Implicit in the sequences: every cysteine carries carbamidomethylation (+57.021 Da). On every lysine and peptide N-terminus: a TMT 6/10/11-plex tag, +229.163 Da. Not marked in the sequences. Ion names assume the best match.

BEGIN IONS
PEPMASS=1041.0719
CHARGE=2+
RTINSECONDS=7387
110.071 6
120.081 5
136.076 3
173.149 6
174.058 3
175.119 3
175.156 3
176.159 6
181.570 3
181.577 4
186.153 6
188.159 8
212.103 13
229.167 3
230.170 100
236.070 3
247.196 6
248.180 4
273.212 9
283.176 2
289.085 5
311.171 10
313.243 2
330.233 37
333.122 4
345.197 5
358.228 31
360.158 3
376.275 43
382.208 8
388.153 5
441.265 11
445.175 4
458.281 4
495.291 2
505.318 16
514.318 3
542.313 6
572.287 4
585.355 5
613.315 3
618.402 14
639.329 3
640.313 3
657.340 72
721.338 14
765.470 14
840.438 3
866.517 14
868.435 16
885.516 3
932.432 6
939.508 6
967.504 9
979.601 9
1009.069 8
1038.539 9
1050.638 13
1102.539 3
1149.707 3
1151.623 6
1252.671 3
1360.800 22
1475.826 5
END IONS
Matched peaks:
- imm(F), 120.08
- cleaved tag, 230.17
- internal PNV, 311.17
- a1, 330.23
- b1, 358.23
- y1, 376.28
- internal PNVA, 382.21
- b2-CH4SO, 441.27
- internal PNVAL, 495.29
- y2, 505.32
- b3-CH4SO, 542.31
- y3, 618.40
- b4-CH4SO, 657.34
- b4, 721.34
- y4, 765.47
- y5, 866.52
- b6-CH4SO, 868.44
- b6, 932.43
- b7-CH4SO, 967.50
- y6, 979.60
- parent-CH4SO^2, 1009.07
- b8-CH4SO, 1038.54
- y7, 1050.64
- b8, 1102.54
- y8, 1149.71
- b9-CH4SO, 1151.62
- b10-CH4SO, 1252.67
- y10, 1360.80
- y11, 1475.83
Proposed sequence: QM[Oxidation]TDPNVALTFLEK
Certainty: firm, 98%
Elemental formula: C87[13C]8H155N19[15N]2O28S; Calculated mass: 2080.1280 Da; Bond coverage: 11 of 13; Protein: 26S proteasome non-ATPase regulatory subunit 13 (Psmd13, Q9WVJ2); Position in protein: 86-99; Organism: Mus musculus

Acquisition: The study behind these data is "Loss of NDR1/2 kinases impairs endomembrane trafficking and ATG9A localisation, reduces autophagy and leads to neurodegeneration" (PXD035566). Sample: Mus musculus. Experimental condition: strain: C57BL/6J background; material: hippocampus; time: postnatal day 20; extract: total proteome (phospho-enrichment flow-through), high-pH reversed-phase fraction; tmt mix: 5 control and 5 Ndr1/2 double knockout hippocampi; fraction: high-pH fraction 4. enzyme=trypsin. Data were collected with HCD fragmentation on Orbitrap Eclipse.